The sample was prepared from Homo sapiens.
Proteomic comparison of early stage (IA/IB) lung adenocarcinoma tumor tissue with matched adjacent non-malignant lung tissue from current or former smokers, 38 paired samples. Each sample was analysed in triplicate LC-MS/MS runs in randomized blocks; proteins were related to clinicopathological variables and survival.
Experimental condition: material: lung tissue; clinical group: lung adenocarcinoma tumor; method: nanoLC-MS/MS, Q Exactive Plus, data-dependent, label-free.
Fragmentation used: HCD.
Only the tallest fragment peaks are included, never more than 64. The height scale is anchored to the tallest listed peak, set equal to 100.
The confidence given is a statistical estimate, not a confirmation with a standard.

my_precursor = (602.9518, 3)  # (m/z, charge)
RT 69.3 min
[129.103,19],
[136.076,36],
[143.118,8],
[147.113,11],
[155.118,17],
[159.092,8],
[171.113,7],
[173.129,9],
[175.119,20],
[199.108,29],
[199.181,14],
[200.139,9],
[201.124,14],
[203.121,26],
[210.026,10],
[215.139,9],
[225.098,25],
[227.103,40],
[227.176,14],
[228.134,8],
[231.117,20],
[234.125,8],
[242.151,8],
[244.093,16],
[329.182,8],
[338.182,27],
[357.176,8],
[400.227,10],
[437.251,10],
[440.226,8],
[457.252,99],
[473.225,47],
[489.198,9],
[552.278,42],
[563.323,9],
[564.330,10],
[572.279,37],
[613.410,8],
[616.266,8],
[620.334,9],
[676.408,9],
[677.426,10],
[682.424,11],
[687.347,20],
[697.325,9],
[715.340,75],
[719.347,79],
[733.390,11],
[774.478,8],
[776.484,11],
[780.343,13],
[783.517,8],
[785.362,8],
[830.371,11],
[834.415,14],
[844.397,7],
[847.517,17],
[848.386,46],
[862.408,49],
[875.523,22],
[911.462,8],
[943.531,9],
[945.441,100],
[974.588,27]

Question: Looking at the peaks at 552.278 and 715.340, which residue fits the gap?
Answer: Observed 163.062, residue mass 163.063, matched to tyrosine (Y).

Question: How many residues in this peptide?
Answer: Number of residues: 15.

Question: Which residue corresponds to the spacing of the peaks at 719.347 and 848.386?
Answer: The difference is 129.039, which corresponds to glutamate (E), residue mass 129.043.

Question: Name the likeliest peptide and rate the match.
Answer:
* SHLVDYFPEFDGPQR [very high]

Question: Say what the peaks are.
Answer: y1+ +R (175.119), y3+ +PQ (400.227), y4+ +G (457.252), y5+ +D (572.279), y6+ +F (719.347), y7+ +E (848.386), y8+ +P (945.441), y8++ (473.225), b2+ +SH (225.098), b3+ +L (338.182), b4+ +V (437.251), b5+ +D (552.278), b6+ +Y (715.340), b7+ +F (862.408), y4-NH3+ (440.226), b6-H2O+ (697.325), b7-H2O+ (844.397), a6+ (687.347), a7+ (834.415), PE-CO internal (199.108), PE internal (227.103), PEFD internal (489.198), Y immonium (136.076)

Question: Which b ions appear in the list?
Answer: b2, b3, b4, b5, b6 and b7.

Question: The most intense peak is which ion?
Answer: You are looking at y8+ at m/z 945.441, which corresponds to the last 8 residues (PEFDGPQR), charge 1+.

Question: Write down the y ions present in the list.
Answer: y1, y3, y4, y5, y6, y7 and y8.

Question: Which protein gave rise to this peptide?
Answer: Guanine nucleotide-binding protein subunit alpha-11 (GNA11, P29992), residues 286 to 300.